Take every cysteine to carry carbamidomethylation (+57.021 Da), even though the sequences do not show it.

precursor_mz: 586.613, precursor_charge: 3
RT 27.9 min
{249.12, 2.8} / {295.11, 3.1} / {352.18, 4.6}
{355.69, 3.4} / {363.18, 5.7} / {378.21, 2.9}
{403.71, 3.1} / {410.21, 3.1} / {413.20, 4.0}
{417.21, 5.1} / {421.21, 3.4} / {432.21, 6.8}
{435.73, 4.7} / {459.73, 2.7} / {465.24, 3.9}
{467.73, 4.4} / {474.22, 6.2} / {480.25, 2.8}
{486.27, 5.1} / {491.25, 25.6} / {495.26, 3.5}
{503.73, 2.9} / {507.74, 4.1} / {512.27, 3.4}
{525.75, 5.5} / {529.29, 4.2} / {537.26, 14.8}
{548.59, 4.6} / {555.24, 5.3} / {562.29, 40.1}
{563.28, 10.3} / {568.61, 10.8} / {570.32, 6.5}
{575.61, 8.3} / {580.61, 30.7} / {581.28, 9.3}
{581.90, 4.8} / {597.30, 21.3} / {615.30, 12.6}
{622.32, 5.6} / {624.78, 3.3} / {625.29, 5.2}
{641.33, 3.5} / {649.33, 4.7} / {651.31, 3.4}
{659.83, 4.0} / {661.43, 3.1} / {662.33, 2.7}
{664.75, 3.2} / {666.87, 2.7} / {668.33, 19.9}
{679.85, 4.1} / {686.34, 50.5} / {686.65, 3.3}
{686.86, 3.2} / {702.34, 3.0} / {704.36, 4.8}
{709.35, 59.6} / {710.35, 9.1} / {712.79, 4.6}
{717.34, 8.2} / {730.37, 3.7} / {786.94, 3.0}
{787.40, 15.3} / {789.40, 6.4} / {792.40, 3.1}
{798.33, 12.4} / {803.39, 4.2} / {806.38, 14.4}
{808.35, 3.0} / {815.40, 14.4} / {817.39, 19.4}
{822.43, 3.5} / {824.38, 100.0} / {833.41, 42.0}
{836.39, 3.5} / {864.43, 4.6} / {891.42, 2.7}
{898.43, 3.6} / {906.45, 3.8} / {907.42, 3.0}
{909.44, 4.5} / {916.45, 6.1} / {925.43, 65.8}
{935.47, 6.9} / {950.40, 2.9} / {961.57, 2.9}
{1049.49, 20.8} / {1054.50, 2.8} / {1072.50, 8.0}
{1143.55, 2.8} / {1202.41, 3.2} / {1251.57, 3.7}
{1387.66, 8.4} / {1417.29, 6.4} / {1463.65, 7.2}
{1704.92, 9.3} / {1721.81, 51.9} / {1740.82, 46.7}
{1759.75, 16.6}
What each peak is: y3 +TDK = 363.18, y4 +Q = 491.25, y5 +A = 562.29, y6 +F = 709.35, y7 +D = 824.38, y8 +T = 925.43, y9 +F = 1072.50, y10 +A = 1143.55, b5 = 615.30, b6 +A = 686.34, b7 +F = 833.41, b8(2+) +T = 467.73, b9 +D = 1049.49, b14(2+) = 806.38, y4-NH3 = 474.22, y8-H2O = 907.42, y9-H2O = 1054.50, b6-H2O = 668.33, b7-H2O = 815.40, b8-H2O = 916.45, b11-H2O(2+) = 625.29, p-H2O(3+) = 580.61, FT internal = 249.12
Matches: {"EKDLEAFTDFAQTDK": "almost certain"}
Mods: none | Calculated mass: 1756.8156 Da | Matched intensity: 51% | Bond coverage: 9 of 14 | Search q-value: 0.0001 | Precursor neutral mass: 1756.817 Da | Order not shown by the fragments: E1-E5, T13-D14

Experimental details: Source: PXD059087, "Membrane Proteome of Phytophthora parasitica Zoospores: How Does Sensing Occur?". The sample is from Phytophthora nicotianae. Experimental condition: material: zoospore flagella membrane fraction; time: zoospore stage; medium: V8 liquid medium, then 2% water agar for 7 days, zoospores released in water; extract: membrane-enriched (Mem-PER), SDS-PAGE gel band in-gel tryptic digest. The digesting enzyme was trypsin. Spectra were acquired on timsTOF Pro.